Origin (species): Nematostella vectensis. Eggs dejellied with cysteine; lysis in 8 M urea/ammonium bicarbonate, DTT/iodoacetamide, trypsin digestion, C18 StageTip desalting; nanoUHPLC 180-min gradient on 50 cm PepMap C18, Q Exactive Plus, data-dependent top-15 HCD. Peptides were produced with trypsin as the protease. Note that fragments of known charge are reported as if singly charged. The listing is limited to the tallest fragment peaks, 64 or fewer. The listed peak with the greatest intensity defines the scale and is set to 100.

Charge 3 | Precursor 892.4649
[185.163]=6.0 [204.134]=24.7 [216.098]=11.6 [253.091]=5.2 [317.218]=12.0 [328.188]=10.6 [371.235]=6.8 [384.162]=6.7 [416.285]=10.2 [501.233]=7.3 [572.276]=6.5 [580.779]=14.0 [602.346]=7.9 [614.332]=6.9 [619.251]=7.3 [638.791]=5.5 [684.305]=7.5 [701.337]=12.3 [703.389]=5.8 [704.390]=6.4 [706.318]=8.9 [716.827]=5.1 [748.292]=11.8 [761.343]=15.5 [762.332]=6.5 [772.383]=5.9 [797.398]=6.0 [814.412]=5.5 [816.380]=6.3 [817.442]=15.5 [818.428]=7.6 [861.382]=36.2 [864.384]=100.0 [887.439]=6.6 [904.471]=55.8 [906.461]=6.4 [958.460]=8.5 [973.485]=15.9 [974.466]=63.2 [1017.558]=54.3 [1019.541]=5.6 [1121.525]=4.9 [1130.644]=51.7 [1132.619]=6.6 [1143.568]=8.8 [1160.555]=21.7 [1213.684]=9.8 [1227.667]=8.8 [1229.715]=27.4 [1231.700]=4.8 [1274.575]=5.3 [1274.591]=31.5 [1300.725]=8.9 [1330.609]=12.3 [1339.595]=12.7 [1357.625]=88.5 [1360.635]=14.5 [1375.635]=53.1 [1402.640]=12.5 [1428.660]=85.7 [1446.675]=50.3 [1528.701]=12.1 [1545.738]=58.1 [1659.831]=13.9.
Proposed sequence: DHTHQEILWNTAVIISNTGEVIGK [very strong]
Intensity explained: 67%; Backbone bonds with an ion: 18 of 23; Residues whose order the peaks leave open: D1-H2, T3-Q5, G19-E20, G23-K24
Assignments:
[185.163]=6.0[unknown] [204.134]=24.7[y2] [216.098]=11.6[internal-NT] [253.091]=5.2[b2] [317.218]=12.0[y3] [328.188]=10.6[unknown] [371.235]=6.8[unknown] [384.162]=6.7[unknown] [416.285]=10.2[y4] [501.233]=7.3[unknown] [572.276]=6.5[unknown] [580.779]=14.0[b9(2+)] [602.346]=7.9[y6] [614.332]=6.9[unknown] [619.251]=7.3[b5] [638.791]=5.5[unknown] [684.305]=7.5[unknown] [701.337]=12.3[unknown] [703.389]=5.8[y7] [704.390]=6.4[unknown] [706.318]=8.9[unknown] [716.827]=5.1[unknown] [748.292]=11.8[b6] [761.343]=15.5[unknown] [762.332]=6.5[unknown] [772.383]=5.9[unknown] [797.398]=6.0[unknown] [814.412]=5.5[unknown] [816.380]=6.3[unknown] [817.442]=15.5[y8] [818.428]=7.6[unknown] [861.382]=36.2[b7] [864.384]=100.0[unknown] [887.439]=6.6[y9-17] [904.471]=55.8[y9] [906.461]=6.4[unknown] [958.460]=8.5[unknown] [973.485]=15.9[unknown] [974.466]=63.2[b8] [1017.558]=54.3[y10] [1019.541]=5.6[unknown] [1121.525]=4.9[unknown] [1130.644]=51.7[y11] [1132.619]=6.6[unknown] [1143.568]=8.8[unknown] [1160.555]=21.7[b9] [1213.684]=9.8[unknown] [1227.667]=8.8[unknown] [1229.715]=27.4[y12] [1231.700]=4.8[unknown] [1274.575]=5.3[unknown] [1274.591]=31.5[b10] [1300.725]=8.9[y13] [1330.609]=12.3[unknown] [1339.595]=12.7[unknown] [1357.625]=88.5[b11-18] [1360.635]=14.5[unknown] [1375.635]=53.1[b11] [1402.640]=12.5[unknown] [1428.660]=85.7[b12-18] [1446.675]=50.3[b12] [1528.701]=12.1[b13-17] [1545.738]=58.1[b13] [1659.831]=13.9[unknown].